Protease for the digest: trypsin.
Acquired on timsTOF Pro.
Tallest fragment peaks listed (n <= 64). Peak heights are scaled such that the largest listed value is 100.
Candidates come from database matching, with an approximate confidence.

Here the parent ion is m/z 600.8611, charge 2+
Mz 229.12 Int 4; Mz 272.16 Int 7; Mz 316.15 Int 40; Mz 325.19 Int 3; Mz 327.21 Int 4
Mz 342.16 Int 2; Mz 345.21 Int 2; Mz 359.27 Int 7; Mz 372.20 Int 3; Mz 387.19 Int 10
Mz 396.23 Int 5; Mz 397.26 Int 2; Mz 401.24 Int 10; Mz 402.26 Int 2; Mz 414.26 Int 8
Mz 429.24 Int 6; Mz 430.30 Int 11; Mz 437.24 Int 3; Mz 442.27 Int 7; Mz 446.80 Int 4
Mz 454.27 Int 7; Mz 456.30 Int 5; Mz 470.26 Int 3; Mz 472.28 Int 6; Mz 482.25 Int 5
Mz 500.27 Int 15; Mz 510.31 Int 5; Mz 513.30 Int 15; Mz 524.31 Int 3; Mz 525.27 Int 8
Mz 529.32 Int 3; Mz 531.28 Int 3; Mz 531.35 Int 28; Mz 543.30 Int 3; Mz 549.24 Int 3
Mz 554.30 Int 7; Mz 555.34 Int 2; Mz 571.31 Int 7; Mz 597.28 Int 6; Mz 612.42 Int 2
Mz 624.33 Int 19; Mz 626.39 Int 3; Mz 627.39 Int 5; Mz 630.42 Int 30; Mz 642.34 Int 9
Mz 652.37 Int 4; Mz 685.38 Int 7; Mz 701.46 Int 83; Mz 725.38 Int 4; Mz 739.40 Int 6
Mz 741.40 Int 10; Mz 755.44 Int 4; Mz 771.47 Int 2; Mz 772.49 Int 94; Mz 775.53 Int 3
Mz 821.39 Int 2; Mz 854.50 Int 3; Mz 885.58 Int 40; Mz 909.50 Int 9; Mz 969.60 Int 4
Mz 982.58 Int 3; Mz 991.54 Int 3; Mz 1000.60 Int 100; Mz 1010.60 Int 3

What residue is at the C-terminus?
Lysine, written K.

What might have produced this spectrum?
SIDLAAVTAVLK (99%)

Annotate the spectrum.
  272.16 internal-AVT
  316.15 b3
  359.27 y3
  401.24 a4
  429.24 b4
  430.30 y4
  472.28 a5
  482.25 b5-H2O
  500.27 b5
  531.35 y5
  571.31 b6
  630.42 y6
  652.37 b7-H2O
  701.46 y7
  772.49 y8
  885.58 y9
  1000.60 y10